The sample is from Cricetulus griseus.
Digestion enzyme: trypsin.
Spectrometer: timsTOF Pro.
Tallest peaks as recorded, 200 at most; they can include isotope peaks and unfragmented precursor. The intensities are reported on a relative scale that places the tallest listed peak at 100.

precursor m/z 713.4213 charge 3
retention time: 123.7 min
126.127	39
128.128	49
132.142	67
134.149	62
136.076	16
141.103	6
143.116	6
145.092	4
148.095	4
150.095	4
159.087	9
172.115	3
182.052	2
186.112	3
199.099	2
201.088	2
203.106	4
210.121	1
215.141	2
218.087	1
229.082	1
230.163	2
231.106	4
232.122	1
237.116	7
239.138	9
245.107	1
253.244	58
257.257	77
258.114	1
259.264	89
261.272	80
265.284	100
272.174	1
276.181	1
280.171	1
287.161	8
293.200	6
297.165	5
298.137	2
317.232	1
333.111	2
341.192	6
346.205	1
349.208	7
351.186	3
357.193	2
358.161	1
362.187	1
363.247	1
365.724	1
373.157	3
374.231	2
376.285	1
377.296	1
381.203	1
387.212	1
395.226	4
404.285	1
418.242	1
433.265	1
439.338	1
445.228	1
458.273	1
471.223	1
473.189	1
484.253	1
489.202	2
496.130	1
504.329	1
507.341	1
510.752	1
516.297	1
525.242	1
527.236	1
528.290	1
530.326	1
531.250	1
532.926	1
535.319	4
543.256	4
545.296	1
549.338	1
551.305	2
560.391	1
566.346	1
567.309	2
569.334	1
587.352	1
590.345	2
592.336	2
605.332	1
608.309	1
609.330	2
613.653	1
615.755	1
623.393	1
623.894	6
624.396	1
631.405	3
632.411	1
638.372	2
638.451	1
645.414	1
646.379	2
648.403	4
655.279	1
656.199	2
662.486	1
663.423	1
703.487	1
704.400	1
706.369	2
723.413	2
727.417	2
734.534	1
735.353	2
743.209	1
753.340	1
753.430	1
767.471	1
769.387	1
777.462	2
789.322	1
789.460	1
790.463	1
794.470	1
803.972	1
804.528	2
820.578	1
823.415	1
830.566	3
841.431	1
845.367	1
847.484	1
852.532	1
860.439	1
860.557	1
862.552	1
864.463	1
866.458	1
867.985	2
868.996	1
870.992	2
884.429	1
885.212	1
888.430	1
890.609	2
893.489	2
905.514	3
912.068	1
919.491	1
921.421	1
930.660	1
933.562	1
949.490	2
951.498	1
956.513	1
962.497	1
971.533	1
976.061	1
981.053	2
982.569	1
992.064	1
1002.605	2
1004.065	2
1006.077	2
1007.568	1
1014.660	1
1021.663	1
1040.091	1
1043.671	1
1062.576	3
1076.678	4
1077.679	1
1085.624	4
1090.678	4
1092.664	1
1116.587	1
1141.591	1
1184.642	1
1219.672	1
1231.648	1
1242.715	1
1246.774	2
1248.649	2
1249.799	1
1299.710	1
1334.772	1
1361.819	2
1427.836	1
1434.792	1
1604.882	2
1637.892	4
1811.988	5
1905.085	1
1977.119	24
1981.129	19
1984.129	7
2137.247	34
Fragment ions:
126.127  reporter ion
128.128  reporter ion
132.142  reporter ion
134.149  reporter ion
376.285  a1
404.285  b1
530.326  y7-NH3 2+
535.319  b2
623.894  y9 2+
624.396  y9 2+ 13C
648.403  b3
703.487  y3-NH3
777.462  b4
867.985  y13 2+
890.609  y5
949.490  b6
982.569  b13 2+
1002.605  y6-NH3
1062.576  b7
1076.678  y7
1077.679  y7 13C
1246.774  y9
1248.649  b9
1361.819  y10
Rank 1: (tmtpro)-VMIEDGLGEAVLK(tmtpro)R - 90%
Mass error: -0.3 ppm
Share of listed intensity explained: 25%
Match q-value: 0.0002
Precursor neutral mass: 2137.242 Da